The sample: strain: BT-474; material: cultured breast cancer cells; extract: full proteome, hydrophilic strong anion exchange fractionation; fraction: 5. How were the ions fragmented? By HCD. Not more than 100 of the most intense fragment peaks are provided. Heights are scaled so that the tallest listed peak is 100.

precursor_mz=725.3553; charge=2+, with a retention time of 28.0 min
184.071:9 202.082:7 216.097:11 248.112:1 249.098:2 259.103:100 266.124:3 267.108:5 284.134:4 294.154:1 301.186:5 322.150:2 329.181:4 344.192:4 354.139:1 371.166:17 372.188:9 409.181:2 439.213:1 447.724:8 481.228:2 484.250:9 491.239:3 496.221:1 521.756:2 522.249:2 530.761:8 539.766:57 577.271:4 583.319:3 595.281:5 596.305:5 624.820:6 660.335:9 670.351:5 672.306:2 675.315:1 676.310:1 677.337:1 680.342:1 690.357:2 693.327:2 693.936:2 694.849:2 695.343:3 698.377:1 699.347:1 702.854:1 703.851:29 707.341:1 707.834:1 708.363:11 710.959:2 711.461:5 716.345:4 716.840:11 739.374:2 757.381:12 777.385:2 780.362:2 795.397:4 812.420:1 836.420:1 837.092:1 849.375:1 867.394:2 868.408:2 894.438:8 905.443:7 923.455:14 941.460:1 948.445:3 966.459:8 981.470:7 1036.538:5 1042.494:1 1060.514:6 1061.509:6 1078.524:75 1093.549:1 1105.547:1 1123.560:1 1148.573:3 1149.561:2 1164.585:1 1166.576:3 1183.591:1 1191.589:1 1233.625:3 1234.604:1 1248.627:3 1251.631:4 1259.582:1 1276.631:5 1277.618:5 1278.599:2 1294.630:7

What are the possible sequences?
#1 (+43.01)-SAGLPSHSSVISQH | 0.99

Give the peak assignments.
284.134 y2; 371.166 y3; 484.250 y4; 583.319 y5; 670.351 y6; 757.381 y7; 894.438 y8; 447.724 y8^2; 981.470 y9; 491.239 y9^2; 1078.524 y10; 539.766 y10^2; 596.305 y11^2; 1248.627 y12; 624.820 y12^2; 660.335 y13^2; 202.082 b2; 259.103 b3; 372.188 b4; 693.327 b7; 780.362 b8; 867.394 b9; 966.459 b10; 1166.576 b12; 1294.630 b13; 266.124 y2-H2O; 267.108 y2-NH3; 354.139 y3-NH3; 739.374 y7-H2O; 439.213 y8-NH3^2; 1060.514 y10-H2O; 1061.509 y10-NH3; 530.761 y10-H2O^2; 184.071 b2-H2O; 675.315 b7-H2O; 849.375 b9-H2O; 948.445 b10-H2O; 1148.573 b12-H2O; 1276.631 b13-H2O; 1277.618 b13-NH3; 344.192 a4; 716.345 precursor-H2O^2; 716.840 precursor-NH3^2; 216.097 int. SQ; 322.150 int. PSH; 329.181 int. ISQ; 409.181 int. PSHS; 595.281 int. PSHSSV

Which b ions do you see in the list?
b2, b3, b4, b7, b8, b9, b10, b12 and b13.